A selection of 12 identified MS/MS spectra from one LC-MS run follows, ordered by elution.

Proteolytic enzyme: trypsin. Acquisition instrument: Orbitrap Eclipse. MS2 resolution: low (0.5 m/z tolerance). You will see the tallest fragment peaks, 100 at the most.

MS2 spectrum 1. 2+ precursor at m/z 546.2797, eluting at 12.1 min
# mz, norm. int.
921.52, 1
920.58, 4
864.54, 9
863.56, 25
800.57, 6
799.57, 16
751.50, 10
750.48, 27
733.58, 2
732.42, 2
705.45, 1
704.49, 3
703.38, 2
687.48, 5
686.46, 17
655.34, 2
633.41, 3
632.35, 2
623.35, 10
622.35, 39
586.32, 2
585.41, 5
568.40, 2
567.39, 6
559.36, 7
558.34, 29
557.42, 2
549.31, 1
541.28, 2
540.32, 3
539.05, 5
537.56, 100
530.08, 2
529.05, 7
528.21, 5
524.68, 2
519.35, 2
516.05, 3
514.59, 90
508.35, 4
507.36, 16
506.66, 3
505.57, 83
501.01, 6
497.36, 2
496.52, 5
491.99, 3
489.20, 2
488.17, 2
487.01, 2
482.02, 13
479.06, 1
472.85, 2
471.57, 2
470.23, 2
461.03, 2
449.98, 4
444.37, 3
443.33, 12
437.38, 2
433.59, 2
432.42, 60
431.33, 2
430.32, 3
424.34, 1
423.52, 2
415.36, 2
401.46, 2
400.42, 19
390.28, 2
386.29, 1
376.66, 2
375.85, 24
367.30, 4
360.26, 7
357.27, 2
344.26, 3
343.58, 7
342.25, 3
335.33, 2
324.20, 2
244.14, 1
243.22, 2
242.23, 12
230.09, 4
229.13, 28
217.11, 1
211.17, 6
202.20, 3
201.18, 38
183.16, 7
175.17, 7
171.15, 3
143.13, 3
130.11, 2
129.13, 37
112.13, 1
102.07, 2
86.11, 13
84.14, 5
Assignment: EVLKDM(+15.99)GQR
How sure: secure
Theoretical neutral mass: 1090.5441 Da
Fragment assignments: 86.11 is Imm-L/I, 175.17 is y1, 201.18 is a2, 211.17 is b2-H2O, 229.13 is b2, 360.26 is y3, 375.85 is y6 2+, 432.42 is y7 2+, 482.02 is y8 2+, 507.36 is y4, 508.35 is y4 13C, 537.56 is parent-H2O 2+, 567.39 is b5-H2O, 585.41 is b5, 586.32 is b5 13C, 622.35 is y5, 623.35 is y5 13C, 704.49 is a6, 750.48 is y6, 751.50 is y6 13C, 863.56 is y7, 864.54 is y7 13C

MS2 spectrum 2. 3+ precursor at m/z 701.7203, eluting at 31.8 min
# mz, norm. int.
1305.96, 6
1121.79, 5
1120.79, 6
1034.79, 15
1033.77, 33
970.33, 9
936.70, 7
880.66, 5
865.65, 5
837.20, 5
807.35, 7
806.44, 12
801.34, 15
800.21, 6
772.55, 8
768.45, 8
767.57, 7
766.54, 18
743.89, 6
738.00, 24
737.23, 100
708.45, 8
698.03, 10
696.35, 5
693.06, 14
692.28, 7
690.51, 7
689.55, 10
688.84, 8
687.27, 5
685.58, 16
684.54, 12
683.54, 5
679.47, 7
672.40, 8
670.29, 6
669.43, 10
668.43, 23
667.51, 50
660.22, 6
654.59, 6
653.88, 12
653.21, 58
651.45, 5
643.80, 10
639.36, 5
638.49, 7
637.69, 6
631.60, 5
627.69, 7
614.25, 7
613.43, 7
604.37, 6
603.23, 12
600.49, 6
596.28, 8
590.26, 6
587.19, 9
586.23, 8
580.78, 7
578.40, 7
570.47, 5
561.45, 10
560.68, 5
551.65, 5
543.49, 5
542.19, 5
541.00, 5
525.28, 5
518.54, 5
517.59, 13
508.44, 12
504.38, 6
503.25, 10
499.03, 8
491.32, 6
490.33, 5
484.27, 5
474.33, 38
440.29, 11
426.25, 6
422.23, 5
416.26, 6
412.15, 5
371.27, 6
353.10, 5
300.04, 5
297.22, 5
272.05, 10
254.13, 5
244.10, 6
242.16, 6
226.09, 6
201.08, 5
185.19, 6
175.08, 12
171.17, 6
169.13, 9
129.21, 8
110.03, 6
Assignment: YHLTEPGLASRHLLSPVGR
How sure: probable
Theoretical neutral mass: 2102.1385 Da
Fragment assignments: 110.03 is Imm-H, 175.08 is y1, 517.59 is y9 2+, 561.45 is y10 2+, 613.43 is b11 2+, 643.80 is b18 3+, 653.21 is y12 2+, 936.70 is b17 2+, 970.33 is y18 2+

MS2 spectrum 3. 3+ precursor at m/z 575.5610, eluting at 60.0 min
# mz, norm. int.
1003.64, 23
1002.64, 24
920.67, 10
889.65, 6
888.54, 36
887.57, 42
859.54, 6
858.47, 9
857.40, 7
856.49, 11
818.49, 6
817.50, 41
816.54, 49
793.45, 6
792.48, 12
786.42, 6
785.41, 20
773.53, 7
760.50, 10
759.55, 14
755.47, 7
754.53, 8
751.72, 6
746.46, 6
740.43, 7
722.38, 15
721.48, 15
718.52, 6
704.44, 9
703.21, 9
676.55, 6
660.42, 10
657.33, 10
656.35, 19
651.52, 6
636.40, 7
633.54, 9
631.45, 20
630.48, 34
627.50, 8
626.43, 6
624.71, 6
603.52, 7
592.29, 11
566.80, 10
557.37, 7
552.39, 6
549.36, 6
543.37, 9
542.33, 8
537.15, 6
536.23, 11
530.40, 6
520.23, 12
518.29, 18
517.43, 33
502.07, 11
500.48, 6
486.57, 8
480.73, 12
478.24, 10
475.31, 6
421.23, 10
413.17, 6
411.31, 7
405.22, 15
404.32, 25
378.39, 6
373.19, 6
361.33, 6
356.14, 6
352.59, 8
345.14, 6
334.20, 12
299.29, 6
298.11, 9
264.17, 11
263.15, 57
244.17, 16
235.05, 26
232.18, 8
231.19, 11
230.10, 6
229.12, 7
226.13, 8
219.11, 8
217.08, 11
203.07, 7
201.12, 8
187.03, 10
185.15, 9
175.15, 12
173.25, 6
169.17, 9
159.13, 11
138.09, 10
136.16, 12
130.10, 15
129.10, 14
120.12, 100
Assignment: AM(+15.99)DSDWFAENYM(+15.99)GR
How sure: secure
Theoretical neutral mass: 1723.6607 Da
Fragment assignments: 120.12 is Imm-F, 136.16 is Imm-Y, 159.13 is Imm-W, 175.15 is y1, 201.12 is b2-H2O, 219.11 is b2, 334.20 is b3, 421.23 is b4, 536.23 is b5, 542.33 is y4, 592.29 is b10 2+, 656.35 is y5, 657.33 is y5 13C, 722.38 is b6, 785.41 is y6, 786.42 is y6 13C, 856.49 is y7, 857.40 is y7 13C

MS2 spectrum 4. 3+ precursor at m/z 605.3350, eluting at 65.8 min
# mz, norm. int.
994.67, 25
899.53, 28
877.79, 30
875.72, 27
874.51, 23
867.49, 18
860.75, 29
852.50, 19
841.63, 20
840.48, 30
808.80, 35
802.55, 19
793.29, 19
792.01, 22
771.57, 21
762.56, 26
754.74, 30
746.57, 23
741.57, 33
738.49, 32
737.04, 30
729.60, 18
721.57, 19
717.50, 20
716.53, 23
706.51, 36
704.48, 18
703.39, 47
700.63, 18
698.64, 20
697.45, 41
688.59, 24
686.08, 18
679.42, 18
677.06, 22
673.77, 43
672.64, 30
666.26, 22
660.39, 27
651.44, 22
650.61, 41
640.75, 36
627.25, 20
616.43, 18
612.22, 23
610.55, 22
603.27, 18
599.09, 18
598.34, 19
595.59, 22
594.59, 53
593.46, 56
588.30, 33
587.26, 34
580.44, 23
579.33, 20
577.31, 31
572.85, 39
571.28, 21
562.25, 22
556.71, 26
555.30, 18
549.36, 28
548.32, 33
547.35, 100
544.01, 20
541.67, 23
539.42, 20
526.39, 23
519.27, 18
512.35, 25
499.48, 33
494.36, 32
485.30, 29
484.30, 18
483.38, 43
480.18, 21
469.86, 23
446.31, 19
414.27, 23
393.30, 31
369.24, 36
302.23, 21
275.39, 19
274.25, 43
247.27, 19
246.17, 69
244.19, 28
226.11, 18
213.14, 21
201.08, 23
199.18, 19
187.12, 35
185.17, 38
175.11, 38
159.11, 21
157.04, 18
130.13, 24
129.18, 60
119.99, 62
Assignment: SWETKPGLLVGVPGM(+15.99)VK
How sure: secure
Theoretical neutral mass: 1812.9808 Da
Fragment assignments: 129.18 is y1-H2O, 159.11 is Imm-W, 246.17 is y2, 274.25 is b2 or y5 2+, 393.30 is y3, 547.35 is y5, 548.32 is y5 13C, 703.39 is y7, 704.48 is y7 13C, 706.51 is y14 2+, 802.55 is y8, 899.53 is b8

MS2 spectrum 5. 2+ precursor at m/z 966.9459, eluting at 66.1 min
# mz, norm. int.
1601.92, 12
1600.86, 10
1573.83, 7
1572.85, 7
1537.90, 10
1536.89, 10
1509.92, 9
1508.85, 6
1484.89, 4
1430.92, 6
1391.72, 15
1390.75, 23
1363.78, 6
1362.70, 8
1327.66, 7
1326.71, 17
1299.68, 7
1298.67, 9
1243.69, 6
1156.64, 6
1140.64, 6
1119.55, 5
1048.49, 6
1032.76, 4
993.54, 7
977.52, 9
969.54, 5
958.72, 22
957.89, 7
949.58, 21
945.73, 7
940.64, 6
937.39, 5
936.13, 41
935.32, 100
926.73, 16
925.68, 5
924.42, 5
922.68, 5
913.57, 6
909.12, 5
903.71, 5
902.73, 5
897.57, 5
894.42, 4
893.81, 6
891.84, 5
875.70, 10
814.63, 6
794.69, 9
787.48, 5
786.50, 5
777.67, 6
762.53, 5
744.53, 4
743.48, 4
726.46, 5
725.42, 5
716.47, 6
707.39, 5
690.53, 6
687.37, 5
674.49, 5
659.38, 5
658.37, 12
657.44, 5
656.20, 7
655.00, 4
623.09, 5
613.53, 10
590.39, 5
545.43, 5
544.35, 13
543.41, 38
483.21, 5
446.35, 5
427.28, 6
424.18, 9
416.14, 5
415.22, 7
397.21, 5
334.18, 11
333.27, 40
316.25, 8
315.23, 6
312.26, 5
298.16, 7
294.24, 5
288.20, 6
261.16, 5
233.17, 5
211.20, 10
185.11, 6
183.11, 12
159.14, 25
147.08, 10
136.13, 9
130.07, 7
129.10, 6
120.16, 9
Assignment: ETDRGM(+15.99)SAEYSFPIWK
How sure: secure
Theoretical neutral mass: 1931.8724 Da
Fragment assignments: 120.16 is Imm-F, 129.10 is y1-H2O, 130.07 is y1-NH3, 136.13 is Imm-Y, 147.08 is y1, 159.14 is Imm-W, 315.23 is y2-H2O, 316.25 is y2-NH3, 333.27 is y2, 446.35 is y3, 543.41 is y4, 544.35 is y4 13C, 690.53 is y5, 716.47 is y12 2+, 777.67 is y6, 794.69 is y13 2+, 940.64 is y7, 993.54 is b9, 1140.64 is y9, 1156.64 is b10, 1243.69 is b11, 1362.70 is a12, 1390.75 is b12, 1391.72 is b12 13C, 1600.86 is b14, 1601.92 is b14 13C

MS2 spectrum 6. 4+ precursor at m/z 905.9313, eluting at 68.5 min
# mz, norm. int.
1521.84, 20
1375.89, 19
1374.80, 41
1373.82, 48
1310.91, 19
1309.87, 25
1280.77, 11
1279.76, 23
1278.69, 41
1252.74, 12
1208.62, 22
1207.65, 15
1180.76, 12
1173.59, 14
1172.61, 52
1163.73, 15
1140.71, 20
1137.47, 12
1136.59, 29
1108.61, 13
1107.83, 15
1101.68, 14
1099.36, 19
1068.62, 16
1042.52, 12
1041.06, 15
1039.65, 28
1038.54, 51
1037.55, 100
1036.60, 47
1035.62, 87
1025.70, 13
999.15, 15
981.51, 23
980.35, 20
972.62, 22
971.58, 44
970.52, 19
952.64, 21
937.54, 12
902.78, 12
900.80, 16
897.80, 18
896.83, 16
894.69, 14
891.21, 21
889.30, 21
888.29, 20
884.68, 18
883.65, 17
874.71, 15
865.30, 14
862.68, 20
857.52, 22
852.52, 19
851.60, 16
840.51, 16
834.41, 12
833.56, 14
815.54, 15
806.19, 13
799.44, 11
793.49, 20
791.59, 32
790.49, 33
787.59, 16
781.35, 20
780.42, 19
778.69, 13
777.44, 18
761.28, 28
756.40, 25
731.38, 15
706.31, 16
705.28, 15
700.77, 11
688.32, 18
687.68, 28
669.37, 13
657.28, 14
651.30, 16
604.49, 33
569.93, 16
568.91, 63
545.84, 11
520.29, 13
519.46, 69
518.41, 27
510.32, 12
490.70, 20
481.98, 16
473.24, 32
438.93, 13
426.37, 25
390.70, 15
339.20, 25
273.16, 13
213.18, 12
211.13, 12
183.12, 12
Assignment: HQQEQEAEGVAAPADPEM(+15.99)VTLPLQPSSTM(+15.99)GQVGR
How sure: probable
Theoretical neutral mass: 3619.6883 Da
Fragment assignments: 426.37 is b7 2+ or y8 2+, 518.41 is y10 2+, 519.46 is b9 2+, 568.91 is b10 2+, 604.49 is b11 2+, 651.30 is b5, 780.42 is b6, 851.60 is y8, 894.69 is b17 2+, 1035.62 is y10, 1036.60 is y10 13C, 1037.55 is b9, 1038.54 is b9 13C, 1136.59 is b10, 1137.47 is b10 13C, 1163.73 is y11, 1207.65 is b11 or y23 2+, 1278.69 is b12, 1279.76 is b12 13C, 1373.82 is y13, 1374.80 is y13 13C

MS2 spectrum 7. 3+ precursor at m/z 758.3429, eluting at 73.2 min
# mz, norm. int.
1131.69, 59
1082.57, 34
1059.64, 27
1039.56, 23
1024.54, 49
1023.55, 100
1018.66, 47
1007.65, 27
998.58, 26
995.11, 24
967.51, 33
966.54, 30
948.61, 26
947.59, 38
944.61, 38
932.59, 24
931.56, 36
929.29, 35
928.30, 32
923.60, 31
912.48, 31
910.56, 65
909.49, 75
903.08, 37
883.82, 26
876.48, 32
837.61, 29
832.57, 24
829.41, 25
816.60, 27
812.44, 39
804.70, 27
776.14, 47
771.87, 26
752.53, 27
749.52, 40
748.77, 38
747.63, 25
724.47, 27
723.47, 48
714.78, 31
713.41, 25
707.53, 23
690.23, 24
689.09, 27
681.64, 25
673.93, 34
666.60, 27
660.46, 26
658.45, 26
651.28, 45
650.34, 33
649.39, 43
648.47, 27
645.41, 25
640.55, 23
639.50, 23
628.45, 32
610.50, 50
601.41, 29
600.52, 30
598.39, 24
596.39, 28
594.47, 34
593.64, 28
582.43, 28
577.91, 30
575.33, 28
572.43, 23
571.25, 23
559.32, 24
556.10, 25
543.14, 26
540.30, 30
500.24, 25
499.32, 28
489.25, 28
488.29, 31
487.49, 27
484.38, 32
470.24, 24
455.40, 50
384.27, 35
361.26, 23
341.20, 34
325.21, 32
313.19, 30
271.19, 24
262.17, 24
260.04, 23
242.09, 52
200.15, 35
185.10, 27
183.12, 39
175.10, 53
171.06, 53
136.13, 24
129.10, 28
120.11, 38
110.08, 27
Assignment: TSAPSGVFLENM(+15.99)GGPYC(+57.02)QWR
How sure: secure
Theoretical neutral mass: 2272.0041 Da
Fragment assignments: 120.11 is Imm-F, 136.13 is Imm-Y, 175.10 is y1, 361.26 is y2, 600.52 is b7, 645.41 is b13-H2O 2+, 649.39 is y4, 673.93 is b14-H2O 2+, 707.53 is y11 2+, 752.53 is parent-H2O 3+, 812.44 is y5, 832.57 is a9, 837.61 is y13 2+, 909.49 is y6, 966.54 is y7, 1007.65 is y17 2+, 1023.55 is y8, 1024.54 is y8 13C

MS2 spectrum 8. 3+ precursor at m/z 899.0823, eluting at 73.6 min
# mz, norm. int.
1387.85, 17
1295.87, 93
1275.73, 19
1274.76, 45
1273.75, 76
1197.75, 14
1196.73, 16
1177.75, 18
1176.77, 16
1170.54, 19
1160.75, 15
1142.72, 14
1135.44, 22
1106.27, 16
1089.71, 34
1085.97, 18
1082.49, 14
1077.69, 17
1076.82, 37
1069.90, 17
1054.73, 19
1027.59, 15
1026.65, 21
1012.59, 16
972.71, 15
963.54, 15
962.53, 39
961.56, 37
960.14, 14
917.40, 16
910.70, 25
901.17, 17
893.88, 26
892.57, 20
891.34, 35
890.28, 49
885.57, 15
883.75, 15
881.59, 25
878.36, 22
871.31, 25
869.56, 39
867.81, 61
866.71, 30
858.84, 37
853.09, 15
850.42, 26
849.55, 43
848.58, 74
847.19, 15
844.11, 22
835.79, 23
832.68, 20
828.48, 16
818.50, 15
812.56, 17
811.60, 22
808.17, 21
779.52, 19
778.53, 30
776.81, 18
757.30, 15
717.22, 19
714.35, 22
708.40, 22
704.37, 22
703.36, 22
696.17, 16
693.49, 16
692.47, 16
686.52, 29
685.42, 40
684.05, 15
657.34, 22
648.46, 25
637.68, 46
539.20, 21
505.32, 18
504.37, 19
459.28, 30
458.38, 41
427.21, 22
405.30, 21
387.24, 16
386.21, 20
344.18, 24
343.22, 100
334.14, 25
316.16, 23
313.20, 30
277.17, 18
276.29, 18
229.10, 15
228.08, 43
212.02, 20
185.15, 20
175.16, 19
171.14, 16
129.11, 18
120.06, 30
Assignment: GAVFEGC(+57.02)GM(+15.99)TPNANPSQIYNIDPAR
How sure: secure
Theoretical neutral mass: 2694.2166 Da
Fragment assignments: 120.06 is Imm-F, 129.11 is b2, 175.16 is y1, 228.08 is b3, 343.22 is y3, 458.38 is y4, 504.37 is b5, 637.68 is y11 2+, 685.42 is y6, 778.53 is b8, 779.52 is b8 13C, 835.79 is y15 2+, 848.58 is y7, 849.55 is y7 13C, 867.81 is b17 2+, 961.56 is y8, 1026.65 is b10, 1027.59 is b10 13C, 1089.71 is y9, 1176.77 is y10, 1273.75 is y11, 1274.76 is y11 13C, 1387.85 is y12

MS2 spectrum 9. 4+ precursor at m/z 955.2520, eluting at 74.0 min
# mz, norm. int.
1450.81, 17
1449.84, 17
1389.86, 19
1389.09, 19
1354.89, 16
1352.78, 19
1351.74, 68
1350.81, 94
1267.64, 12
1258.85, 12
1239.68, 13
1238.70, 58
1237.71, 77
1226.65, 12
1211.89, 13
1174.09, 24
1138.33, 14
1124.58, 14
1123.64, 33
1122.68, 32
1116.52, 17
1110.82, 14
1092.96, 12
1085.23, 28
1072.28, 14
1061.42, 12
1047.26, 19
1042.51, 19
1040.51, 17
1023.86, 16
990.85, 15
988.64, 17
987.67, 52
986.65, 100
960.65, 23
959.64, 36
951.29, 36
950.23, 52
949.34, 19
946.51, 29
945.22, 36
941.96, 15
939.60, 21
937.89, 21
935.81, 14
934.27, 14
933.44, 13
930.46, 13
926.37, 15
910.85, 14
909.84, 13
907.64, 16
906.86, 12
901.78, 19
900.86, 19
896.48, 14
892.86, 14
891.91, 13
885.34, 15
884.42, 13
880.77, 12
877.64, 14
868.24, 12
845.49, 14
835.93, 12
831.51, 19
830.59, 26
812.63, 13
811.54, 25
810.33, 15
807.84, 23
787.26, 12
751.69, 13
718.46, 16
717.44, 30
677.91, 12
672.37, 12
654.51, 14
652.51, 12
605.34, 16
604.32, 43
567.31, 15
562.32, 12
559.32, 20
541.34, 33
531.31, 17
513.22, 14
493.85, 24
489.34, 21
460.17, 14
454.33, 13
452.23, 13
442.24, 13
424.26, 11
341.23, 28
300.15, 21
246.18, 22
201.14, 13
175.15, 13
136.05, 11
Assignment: SPDPGILAYKPGSESVHTVDKPTSPSAIPDVLQVSTK
How sure: probable
Theoretical neutral mass: 3816.9785 Da
Fragment assignments: 136.05 is Imm-Y, 300.15 is b3, 454.33 is b5, 562.32 is y5, 567.31 is b6, 896.48 is b9-H2O, 941.96 is y18 2+, 945.22 is b28 3+, 959.64 is b19-H2O 2+, 986.65 is y9, 987.67 is y9 13C, 1042.51 is b10 or y20 2+, 1110.82 is y21 2+, 1122.68 is y32 3+ or b11-NH3, 1354.89 is y13, 1389.09 is y27 2+

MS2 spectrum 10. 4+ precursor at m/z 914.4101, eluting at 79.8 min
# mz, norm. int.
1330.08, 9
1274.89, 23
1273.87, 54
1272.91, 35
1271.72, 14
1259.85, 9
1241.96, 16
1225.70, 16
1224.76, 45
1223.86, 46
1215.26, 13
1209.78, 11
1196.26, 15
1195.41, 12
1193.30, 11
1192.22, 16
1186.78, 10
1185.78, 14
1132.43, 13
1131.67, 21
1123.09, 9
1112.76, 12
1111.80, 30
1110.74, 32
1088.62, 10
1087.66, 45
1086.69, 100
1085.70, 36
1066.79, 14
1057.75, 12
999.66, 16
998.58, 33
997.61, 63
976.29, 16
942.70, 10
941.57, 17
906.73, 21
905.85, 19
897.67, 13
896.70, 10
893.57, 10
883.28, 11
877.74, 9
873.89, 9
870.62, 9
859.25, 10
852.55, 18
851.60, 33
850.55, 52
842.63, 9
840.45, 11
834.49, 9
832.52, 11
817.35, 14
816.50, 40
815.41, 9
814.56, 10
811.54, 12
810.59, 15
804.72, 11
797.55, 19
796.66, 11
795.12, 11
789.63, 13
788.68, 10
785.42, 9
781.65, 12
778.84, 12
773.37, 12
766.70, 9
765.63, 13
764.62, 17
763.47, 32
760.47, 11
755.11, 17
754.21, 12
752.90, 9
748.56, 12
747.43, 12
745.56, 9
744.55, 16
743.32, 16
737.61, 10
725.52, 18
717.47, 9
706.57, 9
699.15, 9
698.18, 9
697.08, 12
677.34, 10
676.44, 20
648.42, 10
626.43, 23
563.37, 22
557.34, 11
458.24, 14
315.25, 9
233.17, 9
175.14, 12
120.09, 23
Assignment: TGGM(+15.99)SASPHVLPDDSHM(+15.99)DTYEQGVLFSSLC(+57.02)LDR
How sure: probable
Theoretical neutral mass: 3653.6072 Da
Fragment assignments: 120.09 is Imm-F, 175.14 is y1, 563.37 is y4, 676.44 is y5, 677.34 is y5 13C, 763.47 is y6, 764.62 is y6 13C, 816.50 is b23 3+, 832.52 is y7-H2O, 850.55 is y7, 851.60 is y7 13C, 941.57 is b10, 942.70 is b10 13C, 997.61 is y8, 998.58 is y8 13C, 1066.79 is b20 2+, 1110.74 is y9, 1195.41 is y20 2+ or b22 2+, 1209.78 is y10, 1223.86 is b23 2+, 1272.91 is b24 2+

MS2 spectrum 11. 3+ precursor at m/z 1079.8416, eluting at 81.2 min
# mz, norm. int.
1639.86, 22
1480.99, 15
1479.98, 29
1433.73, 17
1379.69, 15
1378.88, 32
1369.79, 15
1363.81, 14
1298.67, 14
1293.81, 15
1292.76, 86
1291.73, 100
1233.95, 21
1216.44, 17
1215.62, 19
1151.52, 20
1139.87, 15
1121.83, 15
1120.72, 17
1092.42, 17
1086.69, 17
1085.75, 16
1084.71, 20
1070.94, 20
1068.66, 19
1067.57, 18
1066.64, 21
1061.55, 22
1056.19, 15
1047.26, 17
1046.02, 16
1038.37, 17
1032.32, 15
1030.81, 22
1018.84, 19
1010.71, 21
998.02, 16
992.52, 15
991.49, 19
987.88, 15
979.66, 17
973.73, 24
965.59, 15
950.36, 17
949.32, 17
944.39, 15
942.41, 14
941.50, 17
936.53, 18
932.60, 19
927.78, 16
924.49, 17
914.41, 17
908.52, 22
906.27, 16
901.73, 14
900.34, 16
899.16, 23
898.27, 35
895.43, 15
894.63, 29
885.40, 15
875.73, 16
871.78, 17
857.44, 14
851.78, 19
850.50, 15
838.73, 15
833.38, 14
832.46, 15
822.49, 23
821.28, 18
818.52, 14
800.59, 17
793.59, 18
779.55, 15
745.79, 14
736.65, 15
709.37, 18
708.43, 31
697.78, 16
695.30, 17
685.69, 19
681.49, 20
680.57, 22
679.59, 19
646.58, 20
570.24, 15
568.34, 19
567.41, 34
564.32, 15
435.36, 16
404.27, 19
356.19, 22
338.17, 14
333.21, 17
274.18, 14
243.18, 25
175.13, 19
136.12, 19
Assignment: KPVIAAVNGYAFGGGC(+57.02)ELAM(+15.99)M(+15.99)C(+57.02)DIIYAGEK
How sure: probable
Theoretical neutral mass: 3236.5015 Da
Fragment assignments: 136.12 is Imm-Y, 333.21 is y3, 404.27 is y4, 567.41 is y5, 679.59 is b7, 680.57 is y6, 793.59 is y7 or b8, 850.50 is b9, 908.52 is y8, 1066.64 is b11-H2O, 1067.57 is b11-H2O 13C, 1068.66 is y9, 1084.71 is b11, 1215.62 is y10, 1216.44 is y10 13C, 1433.73 is y12

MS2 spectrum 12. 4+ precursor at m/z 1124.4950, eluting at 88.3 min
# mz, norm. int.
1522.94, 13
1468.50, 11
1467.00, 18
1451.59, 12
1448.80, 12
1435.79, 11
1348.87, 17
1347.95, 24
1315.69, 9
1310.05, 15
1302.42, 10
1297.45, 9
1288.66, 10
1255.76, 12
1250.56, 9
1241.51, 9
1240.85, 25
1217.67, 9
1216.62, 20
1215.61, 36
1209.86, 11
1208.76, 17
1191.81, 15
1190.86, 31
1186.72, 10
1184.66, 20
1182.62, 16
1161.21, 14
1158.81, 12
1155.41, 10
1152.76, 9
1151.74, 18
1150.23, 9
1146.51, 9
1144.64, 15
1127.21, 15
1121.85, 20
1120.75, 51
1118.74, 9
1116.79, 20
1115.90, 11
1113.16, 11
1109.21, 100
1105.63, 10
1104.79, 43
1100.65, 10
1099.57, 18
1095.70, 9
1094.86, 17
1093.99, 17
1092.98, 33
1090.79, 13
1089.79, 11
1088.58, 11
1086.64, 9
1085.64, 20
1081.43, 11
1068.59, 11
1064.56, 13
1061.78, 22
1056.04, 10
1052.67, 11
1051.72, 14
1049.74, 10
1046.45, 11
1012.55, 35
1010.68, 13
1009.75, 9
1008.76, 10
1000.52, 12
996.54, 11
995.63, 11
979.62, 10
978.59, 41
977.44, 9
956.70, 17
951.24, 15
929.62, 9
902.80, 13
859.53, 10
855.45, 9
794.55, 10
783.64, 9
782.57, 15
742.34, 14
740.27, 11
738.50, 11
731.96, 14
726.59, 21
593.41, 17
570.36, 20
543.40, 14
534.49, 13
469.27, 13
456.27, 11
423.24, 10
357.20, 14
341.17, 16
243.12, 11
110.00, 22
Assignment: NQNVHM(+15.99)ESEVYDTPENIVHGSGSQLFDHVAEC(+57.02)LGDFM(+15.99)EK
How sure: secure
Theoretical neutral mass: 4493.9475 Da
Fragment assignments: 243.12 is b2, 357.20 is b3, 423.24 is y3, 456.27 is b4, 543.40 is b9 2+, 570.36 is y4, 593.41 is b5, 726.59 is y12 2+, 731.96 is b12 2+, 740.27 is b6, 742.34 is y6, 782.57 is b13 2+, 855.45 is y7, 956.70 is b8, 978.59 is y26 3+, 1068.59 is b9-NH3, 1085.64 is b9, 1086.64 is b9 13C, 1104.79 is y29 3+, 1127.21 is b19 2+, 1144.64 is y9, 1184.66 is b10, 1190.86 is y21 2+, 1215.61 is y10, 1216.62 is y10 13C, 1451.59 is y12, 1467.00 is y26 2+, 1522.94 is b27 2+